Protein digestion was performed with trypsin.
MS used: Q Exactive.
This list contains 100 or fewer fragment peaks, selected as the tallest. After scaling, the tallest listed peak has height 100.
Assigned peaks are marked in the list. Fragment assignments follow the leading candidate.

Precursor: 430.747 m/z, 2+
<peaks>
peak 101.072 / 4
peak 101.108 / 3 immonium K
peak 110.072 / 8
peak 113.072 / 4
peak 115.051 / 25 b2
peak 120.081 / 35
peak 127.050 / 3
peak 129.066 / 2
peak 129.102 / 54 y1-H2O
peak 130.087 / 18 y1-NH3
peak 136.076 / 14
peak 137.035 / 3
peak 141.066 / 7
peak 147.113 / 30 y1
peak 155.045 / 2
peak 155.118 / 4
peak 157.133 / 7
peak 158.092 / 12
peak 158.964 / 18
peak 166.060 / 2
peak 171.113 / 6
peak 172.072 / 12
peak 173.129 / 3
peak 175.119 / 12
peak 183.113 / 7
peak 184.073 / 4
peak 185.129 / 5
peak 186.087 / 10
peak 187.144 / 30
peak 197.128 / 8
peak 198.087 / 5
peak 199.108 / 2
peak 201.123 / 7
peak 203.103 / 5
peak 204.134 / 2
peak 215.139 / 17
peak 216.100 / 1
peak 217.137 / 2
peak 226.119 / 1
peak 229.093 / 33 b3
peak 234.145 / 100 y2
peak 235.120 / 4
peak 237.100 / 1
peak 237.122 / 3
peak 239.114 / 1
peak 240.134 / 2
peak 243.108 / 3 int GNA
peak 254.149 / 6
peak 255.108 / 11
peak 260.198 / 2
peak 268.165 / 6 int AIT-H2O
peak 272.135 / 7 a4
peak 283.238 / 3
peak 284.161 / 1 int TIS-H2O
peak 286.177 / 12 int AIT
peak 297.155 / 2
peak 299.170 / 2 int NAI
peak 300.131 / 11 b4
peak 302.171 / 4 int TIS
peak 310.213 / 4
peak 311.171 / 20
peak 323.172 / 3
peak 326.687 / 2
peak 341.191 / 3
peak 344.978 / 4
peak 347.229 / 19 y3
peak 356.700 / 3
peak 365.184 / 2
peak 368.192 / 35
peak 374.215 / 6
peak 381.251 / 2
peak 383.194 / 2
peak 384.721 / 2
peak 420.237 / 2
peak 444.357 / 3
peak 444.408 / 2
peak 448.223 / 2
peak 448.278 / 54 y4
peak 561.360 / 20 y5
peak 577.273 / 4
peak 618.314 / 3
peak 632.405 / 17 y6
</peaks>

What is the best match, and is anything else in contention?
GGNAITISK
Estimated confidence: 0.99

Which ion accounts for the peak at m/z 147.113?
It is y1 at m/z 147.113: the last residue (K), charge 1+.